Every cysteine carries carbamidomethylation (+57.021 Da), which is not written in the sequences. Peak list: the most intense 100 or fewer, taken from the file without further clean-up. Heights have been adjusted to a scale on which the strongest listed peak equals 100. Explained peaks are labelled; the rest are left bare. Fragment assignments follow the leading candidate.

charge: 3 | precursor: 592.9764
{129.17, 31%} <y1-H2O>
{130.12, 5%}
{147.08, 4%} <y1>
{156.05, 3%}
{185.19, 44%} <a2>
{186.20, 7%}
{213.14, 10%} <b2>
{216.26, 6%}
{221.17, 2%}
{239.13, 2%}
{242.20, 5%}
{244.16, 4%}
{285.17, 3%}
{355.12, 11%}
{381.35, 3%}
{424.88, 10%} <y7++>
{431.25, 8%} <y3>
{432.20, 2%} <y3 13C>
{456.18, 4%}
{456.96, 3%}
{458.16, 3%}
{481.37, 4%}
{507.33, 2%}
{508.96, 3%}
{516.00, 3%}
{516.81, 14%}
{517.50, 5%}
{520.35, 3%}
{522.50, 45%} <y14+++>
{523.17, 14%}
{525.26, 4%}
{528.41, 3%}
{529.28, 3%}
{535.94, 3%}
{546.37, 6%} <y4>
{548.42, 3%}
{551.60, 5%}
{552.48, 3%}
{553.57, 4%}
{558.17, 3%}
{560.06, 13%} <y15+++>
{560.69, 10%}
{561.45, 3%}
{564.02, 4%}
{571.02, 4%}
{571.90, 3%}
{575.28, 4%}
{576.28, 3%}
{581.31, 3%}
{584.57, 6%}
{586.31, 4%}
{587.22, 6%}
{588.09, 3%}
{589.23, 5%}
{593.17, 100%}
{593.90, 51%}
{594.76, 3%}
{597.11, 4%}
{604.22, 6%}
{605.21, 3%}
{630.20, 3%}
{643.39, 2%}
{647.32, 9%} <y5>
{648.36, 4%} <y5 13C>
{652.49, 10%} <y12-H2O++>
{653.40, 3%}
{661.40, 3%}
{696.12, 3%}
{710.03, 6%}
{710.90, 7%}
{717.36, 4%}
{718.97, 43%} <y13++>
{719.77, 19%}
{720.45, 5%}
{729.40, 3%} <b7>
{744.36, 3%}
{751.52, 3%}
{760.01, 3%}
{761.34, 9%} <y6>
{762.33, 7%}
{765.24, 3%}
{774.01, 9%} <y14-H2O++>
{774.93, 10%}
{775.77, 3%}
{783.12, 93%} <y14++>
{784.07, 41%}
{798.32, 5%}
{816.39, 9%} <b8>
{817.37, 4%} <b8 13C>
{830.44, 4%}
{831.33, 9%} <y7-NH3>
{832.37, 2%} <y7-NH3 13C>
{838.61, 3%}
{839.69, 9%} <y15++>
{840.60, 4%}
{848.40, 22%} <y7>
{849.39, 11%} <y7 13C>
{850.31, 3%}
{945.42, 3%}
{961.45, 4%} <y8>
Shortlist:
1) VIKDT(fo)SGSISNTDRQK [weak]
2) VIKDTS(fo)GSISNTDRQK [weak]
Positional isomers that this scan does not fully resolve.
Measured neutral mass: 1775.907 Da

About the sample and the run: The sample derives from Sus scrofa domesticus. The sample: strain: Duroc; material: seminal plasma extracellular vesicles; method: nano-LC C18, Orbitrap Fusion Lumos, positive mode, data-dependent acquisition. The peptides result from digestion with trypsin. MS/MS fragmentation: HCD. Fragment masses are of low resolution, good to about 0.5 m/z.